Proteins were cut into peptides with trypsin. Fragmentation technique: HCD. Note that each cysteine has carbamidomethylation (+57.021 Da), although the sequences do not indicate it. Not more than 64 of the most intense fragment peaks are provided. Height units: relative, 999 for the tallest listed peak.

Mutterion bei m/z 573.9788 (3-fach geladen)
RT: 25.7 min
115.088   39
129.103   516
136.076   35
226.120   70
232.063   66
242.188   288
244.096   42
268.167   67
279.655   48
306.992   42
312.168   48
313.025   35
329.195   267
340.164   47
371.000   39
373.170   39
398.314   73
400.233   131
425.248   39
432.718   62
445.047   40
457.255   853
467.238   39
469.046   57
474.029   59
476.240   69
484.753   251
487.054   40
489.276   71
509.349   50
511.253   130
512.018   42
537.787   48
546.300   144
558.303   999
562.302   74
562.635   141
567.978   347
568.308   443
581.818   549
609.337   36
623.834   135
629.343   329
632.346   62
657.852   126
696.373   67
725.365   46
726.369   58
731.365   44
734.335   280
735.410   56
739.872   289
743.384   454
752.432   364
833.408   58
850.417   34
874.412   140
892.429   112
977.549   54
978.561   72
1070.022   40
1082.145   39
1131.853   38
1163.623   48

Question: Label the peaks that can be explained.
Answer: 226.120 is internal-PQ, 242.188 is b2, 244.096 is internal-NE, 268.167 is internal-PK[Acetyl], 279.655 is y6^2+, 312.168 is y3-17, 329.195 is y3, 340.164 is internal-PQN, 400.233 is y4, 425.248 is b7^2+, 457.255 is y5, 476.240 is y10-17^2+, 484.753 is y10^2+, 489.276 is b8^2+, 509.349 is b4, 511.253 is internal-PK[Acetyl]NE, 537.787 is b9-17^2+, 546.300 is b9^2+, 558.303 is y6, 567.978 is precursor-18^3+, 568.308 is precursor-17^3+, 581.818 is b10^2+, 623.834 is b11-17^2+, 629.343 is y7, 632.346 is b11^2+, 696.373 is b13^2+, 731.365 is y14-17^2+, 735.410 is b6-17, 739.872 is y14^2+, 743.384 is y8, 752.432 is b6, 977.549 is b8

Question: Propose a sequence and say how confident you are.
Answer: KLPK[Acetyl]NEPQNATGAPGR
Estimated probability: 0.90
Alternatives: [Acetyl]-KLPKNEPQNATGAPGR - 0.10

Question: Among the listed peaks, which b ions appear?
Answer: b2, b4, b6, b7, b8, b9, b10, b11 and b13.